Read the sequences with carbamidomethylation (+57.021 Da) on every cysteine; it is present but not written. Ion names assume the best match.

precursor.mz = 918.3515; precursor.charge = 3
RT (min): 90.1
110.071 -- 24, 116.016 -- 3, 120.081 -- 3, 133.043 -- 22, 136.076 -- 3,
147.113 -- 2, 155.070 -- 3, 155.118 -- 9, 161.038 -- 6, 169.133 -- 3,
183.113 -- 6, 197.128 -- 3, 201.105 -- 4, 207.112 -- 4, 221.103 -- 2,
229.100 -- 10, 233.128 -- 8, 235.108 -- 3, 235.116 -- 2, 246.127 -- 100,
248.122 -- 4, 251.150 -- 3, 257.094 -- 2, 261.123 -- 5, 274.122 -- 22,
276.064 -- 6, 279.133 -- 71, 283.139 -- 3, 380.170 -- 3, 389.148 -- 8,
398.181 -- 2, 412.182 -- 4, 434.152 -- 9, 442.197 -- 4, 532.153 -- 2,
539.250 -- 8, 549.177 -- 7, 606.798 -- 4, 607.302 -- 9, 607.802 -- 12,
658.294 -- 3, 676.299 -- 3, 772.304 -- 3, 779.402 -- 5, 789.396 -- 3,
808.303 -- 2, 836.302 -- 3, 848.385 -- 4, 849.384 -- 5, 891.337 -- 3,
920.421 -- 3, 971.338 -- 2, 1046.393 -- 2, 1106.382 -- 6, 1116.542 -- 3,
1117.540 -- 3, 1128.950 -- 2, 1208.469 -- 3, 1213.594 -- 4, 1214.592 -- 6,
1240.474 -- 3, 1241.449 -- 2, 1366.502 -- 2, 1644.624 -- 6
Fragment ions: 279.133: y2, 442.197: y3, 539.250: y4, 676.299: y5, 789.396: y6, 1644.624: y12, 891.337: y13++, 1046.393: y15++, 1240.474: y18++, 274.122: b2, 434.152: b3, 549.177: b4, 261.123: y2-H2O, 1366.502: y10-H2O, 1208.469: y18-CH4SO++, 836.302: b12-H2O++, 133.043: a1, 246.127: a2, 251.150: internal LH, 276.064: internal CD, 389.148: internal LCD, 398.181: internal HPY, 110.071: Imm-H, 136.076: Imm-Y
Candidates: {"CLCDLYM(ox)HPYCCCDLHPYPY": "very high"}
Modified residues: oxidation on M7; Molecular formula: C119H165N29O35S6; Error: -0.7 ppm; Explained intensity: 66%; Backbone bonds with an ion: 11 of 19; From protein: Outer dense fiber protein 1 (ODF1, Q14990); Order not shown by the fragments: C1-L2, Y6-M7, P9-D14, P19-Y20

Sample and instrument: The sample comes from Homo sapiens. Fragmentation technique: HCD.